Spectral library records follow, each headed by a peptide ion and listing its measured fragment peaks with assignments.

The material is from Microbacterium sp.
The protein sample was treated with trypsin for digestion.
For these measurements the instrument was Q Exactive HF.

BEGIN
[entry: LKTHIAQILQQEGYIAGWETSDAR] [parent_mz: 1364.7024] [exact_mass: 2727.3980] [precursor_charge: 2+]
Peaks
239.112 / 191 = internal-TH | 246.156 / 1000 = y2 | 352.199 / 167 = internal-THI | 480.292 / 201 = b4 | 549.261 / 67 = y5 | 565.387 / 60 | 593.374 / 126 = b5 | 664.403 / 67 = b6 | 678.302 / 62 = y6 | 792.475 / 76 = b7
793.477 / 88 | 905.550 / 191 = b8 | 921.396 / 173 = y8 | 992.442 / 207 = y9 | 1018.645 / 68 = b9 | 1019.647 / 68 = b9 M+1 | 1106.529 / 59 | 1147.695 / 81 | 1276.744 / 62 | 1325.608 / 74 = y12
1326.613 / 185 | 1404.791 / 81 | 1455.661 / 78 | 1582.708 / 80 = y14 | 1584.701 / 129 | 1694.733 / 64 | 1711.761 / 81 | 1712.791 / 157 | 1738.983 / 63 | 1808.999 / 53
1823.861 / 62 = y16 | 1824.846 / 245 | 1937.944 / 77 | 1938.943 / 154 | 2065.972 / 85 | 2066.987 / 146 | 2137.025 / 339 | 2138.072 / 448 | 2251.149 / 133 | 2485.242 / 135
END
Estimated confidence: 0.99

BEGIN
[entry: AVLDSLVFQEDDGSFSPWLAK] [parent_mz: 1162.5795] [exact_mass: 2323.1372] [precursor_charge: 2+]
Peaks
171.113 / 483 = b2 | 218.150 / 141 = y2 | 230.113 / 121 | 235.107 / 172 = internal-SF | 261.157 / 116 | 263.102 / 174 | 298.143 / 138 = internal-LDS-H2O | 316.151 / 185 = internal-LDS | 331.236 / 185 = y3 | 408.223 / 178
468.251 / 182 = b5-H2O | 486.256 / 344 = b5 | 521.310 / 141 | 581.339 / 119 = b6-H2O | 599.338 / 446 = b6 | 614.371 / 666 = y5 | 698.412 / 160 = b7 | 701.401 / 339 = y6 | 830.514 / 121 | 848.471 / 124 = y7
992.532 / 162 = y9 | 1222.563 / 200 = y11 | 1351.609 / 341 = y12 | 1479.665 / 156 = y13 | 1626.748 / 1000 = y14 | 1725.816 / 209 = y15
END
Estimated confidence: 0.99

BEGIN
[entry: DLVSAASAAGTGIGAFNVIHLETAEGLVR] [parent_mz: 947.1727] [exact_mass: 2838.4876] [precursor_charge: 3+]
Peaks
201.124 / 753 = a2 | 212.102 / 46 | 229.119 / 1000 = b2 | 230.118 / 135 | 240.134 / 51 | 256.132 / 39 | 274.191 / 35 = y2 | 290.174 / 36 | 299.133 / 50 | 301.187 / 41
327.131 / 52 | 328.186 / 226 = b3 | 352.163 / 41 | 369.175 / 298 | 397.211 / 75 = b4-H2O | 415.218 / 41 = b4 | 441.218 / 42 | 444.219 / 47 | 444.294 / 165 = y4 | 458.226 / 58
468.247 / 275 = b5-H2O | 486.258 / 48 = b5 | 539.288 / 57 = b6-H2O | 557.295 / 172 = b6 | 573.339 / 54 = y5 | 626.317 / 57 = b7-H2O | 697.351 / 51 = b8-H2O | 715.372 / 46 = b8 | 745.422 / 131 = y7 | 874.465 / 289 = y8
987.540 / 287 = y9 | 988.558 / 153 | 1124.612 / 741 = y10 | 1237.689 / 373 = y11 | 1336.753 / 56 = y12 | 1450.806 / 153 = y13 | 1466.326 / 42 | 1597.865 / 167 = y14 | 1725.912 / 185 = y16 | 1726.944 / 252
END
Estimated confidence: 0.99

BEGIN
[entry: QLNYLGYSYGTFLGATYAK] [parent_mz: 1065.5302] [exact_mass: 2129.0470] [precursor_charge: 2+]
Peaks
147.113 / 130 = y1 | 169.133 / 104 | 196.144 / 99 | 197.129 / 345 | 214.155 / 386 = a2 | 218.150 / 109 = y2 | 224.140 / 133 = b2-H2O | 225.124 / 379 = b2-NH3 | 228.136 / 82 = internal-LN | 242.150 / 473 = b2
250.119 / 292 = internal-NY-CO | 277.154 / 72 = internal-YL | 278.114 / 141 = internal-NY | 338.183 / 110 = b3-H2O | 339.167 / 836 = b3-NH3 | 356.191 / 438 = b3 | 381.214 / 96 = y3 | 391.201 / 122 = internal-LNY | 474.236 / 312 | 482.263 / 266 = y4
501.247 / 127 = b4-H2O | 502.231 / 372 = b4-NH3 | 519.261 / 116 = b4 | 610.325 / 440 = y6 | 615.317 / 146 = b5-NH3 | 723.408 / 130 = y7 | 870.472 / 133 = y8 | 1028.540 / 389 = y10 | 1191.610 / 281 = y11 | 1278.645 / 653 = y12
1441.689 / 290 = y13 | 1498.728 / 1000 = y14 | 1499.714 / 115 | 1611.801 / 265 = y15 | 1774.868 / 97 = y16
END
Estimated confidence: 0.99